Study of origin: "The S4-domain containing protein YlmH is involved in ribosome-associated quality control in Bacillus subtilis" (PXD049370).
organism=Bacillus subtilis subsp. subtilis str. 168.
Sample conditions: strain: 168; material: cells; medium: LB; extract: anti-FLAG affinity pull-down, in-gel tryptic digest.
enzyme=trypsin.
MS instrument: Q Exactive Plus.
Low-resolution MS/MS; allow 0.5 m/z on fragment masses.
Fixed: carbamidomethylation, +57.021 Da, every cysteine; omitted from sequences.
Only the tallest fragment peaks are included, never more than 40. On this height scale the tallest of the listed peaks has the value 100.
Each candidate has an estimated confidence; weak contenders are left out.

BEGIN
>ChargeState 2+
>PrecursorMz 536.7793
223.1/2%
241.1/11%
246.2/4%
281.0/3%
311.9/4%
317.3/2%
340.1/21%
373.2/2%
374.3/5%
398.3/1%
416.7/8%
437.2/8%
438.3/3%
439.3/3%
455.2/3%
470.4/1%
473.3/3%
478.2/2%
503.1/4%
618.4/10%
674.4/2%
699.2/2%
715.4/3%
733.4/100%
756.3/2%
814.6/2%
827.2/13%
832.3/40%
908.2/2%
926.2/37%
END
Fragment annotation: y2 +VK (246.2), y4 +GA (374.3), y5 +E (503.1), y6 +D (618.4), y7 +D (733.4), y8 +V (832.3), y8++ (416.7), y9++ +L (473.3), b2 +[+27.9949]-VL (241.1), b3 +V (340.1), b4 +D (455.2), b6 +DE (699.2), b7 +G (756.3), b8 +A (827.2), b9 +V (926.2), y7-H2O (715.4), b2-H2O (223.1), b4-H2O (437.2), b4-H2O isotope (438.3)
Interpretation: [+27.9949]-VLVDDEGAVK - 0.80
Measured neutral mass: 1071.544 Da